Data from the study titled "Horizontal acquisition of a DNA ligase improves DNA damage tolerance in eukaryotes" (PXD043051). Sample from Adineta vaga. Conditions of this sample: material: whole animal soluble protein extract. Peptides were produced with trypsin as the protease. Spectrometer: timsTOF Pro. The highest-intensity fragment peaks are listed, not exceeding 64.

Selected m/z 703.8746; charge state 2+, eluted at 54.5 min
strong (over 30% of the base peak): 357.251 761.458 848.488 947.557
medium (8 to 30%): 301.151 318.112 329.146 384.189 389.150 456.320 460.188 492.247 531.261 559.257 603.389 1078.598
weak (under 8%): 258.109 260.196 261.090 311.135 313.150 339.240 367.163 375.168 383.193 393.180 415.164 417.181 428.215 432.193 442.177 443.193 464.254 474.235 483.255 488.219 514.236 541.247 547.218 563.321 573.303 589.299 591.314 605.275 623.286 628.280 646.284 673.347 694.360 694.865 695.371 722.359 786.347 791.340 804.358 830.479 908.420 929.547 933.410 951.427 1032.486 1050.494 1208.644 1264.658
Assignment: AAGEM(+15.99)VAGTFVPIK (prob. 0.98)
Modified residues: oxidation on M5 | Elemental formula: C63H103N15O19S | Precursor mass error: +5.1 ppm | Explained intensity: 39% | Residues the ladder does not order: G3-E4, M5-A7, G8-T9, I13-K14
Annotation: 258.109 (internal AGE), 260.196 (y2+), 301.151 (a4+), 311.135 (b4-H2O+), 329.146 (b4+), 339.240 (y3-H2O+), 357.251 (y3+), 375.168 (internal M(+15.99)VAG), 456.320 (y4+), 603.389 (y5+), 628.280 (b7-H2O+), 646.284 (b7+), 694.865 (precursor-H2O++), 761.458 (y7+), 786.347 (b9-H2O+), 804.358 (b9+), 933.410 (b10-H2O+), 951.427 (b10+), 1032.486 (b11-H2O+), 1050.494 (b11+), 1078.598 (y10+), 1264.658 (y12+)